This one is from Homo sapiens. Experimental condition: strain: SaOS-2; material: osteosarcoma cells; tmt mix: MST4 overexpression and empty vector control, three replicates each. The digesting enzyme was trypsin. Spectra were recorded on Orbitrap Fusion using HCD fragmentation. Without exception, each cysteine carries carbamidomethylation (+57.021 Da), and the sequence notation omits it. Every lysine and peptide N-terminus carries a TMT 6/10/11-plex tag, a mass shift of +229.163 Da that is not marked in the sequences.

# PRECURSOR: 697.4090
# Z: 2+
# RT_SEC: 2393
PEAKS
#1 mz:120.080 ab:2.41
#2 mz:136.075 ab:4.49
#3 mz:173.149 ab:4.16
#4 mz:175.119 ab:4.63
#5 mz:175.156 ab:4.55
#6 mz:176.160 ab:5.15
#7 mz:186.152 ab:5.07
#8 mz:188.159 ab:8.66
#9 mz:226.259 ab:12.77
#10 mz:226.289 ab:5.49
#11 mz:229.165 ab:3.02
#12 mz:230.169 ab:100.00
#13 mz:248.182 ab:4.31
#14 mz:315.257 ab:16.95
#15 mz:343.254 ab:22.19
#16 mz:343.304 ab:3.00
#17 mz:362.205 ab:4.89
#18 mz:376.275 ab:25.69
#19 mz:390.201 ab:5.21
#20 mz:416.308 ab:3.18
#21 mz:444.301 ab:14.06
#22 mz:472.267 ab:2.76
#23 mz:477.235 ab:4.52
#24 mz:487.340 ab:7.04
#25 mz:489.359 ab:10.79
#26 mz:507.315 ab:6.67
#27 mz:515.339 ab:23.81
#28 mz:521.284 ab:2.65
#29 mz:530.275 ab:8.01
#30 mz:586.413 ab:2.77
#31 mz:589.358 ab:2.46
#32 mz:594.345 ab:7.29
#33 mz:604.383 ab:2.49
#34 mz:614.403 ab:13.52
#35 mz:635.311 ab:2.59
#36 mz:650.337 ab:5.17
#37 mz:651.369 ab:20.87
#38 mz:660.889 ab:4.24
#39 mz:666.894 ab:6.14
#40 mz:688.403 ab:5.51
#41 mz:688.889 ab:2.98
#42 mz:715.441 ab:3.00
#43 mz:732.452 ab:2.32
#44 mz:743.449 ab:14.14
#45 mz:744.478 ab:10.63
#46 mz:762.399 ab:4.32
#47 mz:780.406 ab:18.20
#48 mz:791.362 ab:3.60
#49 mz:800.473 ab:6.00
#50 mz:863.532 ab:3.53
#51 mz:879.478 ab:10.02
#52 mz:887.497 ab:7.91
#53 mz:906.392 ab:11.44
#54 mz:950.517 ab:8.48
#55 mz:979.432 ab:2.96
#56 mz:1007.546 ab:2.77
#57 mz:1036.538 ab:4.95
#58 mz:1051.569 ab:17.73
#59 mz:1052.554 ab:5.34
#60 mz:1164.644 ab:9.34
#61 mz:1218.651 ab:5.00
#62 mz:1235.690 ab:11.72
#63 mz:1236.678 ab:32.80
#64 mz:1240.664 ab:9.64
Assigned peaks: 376.275: y1; 507.315: y2; 594.345: y3; 651.369: y4; 780.406: y5; 879.478: y6; 950.517: y7; 1051.569: y8; 343.254: b1; 444.301: b2; 515.339: b3; 614.403: b4; 743.449: b5; 800.473: b6; 887.497: b7; 762.399: y5-H2O; 315.257: a1; 416.308: a2; 487.340: a3; 586.413: a4; 688.403: parent-H2O++; 688.889: parent-NH3++; 230.169: tag ion
Likeliest peptide: LTAVEGSMK
Match probability: 99%
Modifications: only the fixed ones
Molecular formula: C55[13C]8H110N12[15N]2O18S
Error: -1.3 ppm
Protein's organism: Homo sapiens